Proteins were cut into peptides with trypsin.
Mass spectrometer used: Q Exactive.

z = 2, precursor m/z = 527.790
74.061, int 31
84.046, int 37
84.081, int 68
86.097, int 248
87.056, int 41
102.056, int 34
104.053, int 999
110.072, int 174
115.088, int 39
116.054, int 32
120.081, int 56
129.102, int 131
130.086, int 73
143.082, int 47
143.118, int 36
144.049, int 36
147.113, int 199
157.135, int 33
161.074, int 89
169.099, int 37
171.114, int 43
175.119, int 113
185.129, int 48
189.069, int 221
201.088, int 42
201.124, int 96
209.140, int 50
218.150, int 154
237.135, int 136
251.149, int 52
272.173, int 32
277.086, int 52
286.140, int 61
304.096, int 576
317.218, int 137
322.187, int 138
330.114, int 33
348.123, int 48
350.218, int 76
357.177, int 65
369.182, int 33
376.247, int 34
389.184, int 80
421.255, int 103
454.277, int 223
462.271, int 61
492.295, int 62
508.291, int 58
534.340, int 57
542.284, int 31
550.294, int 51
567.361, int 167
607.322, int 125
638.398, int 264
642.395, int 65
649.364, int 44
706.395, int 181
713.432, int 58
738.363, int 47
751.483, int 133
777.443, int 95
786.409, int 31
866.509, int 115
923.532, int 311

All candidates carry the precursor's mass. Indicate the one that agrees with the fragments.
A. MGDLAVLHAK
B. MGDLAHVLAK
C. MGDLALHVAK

C, which is MGDLALHVAK.

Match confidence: very high
Fragment assignments:
imm(K-NH3): 84.081
imm(L/I): 86.097
imm(M): 104.053
imm(H): 110.072
y1-H2O: 129.102
y1-NH3: 130.086
VA-CO internal: 143.118
y1: 147.113
LA-CO internal: 157.135
a2: 161.074
VA internal: 171.114
LA internal: 185.129
b2: 189.069
y2-NH3: 201.124
HV-CO internal: 209.140
y2: 218.150
HV internal: 237.135
LH internal: 251.149
GDL internal: 286.140
b3: 304.096
y3: 317.218
ALH internal: 322.187
LHV internal: 350.218
GDLA internal: 357.177
y7^2: 376.247
ALHV internal: 421.255
y4: 454.277
y9^2: 462.271
y5: 567.361
y6: 638.398
b7: 738.363
y7: 751.483
y8: 866.509
y9: 923.532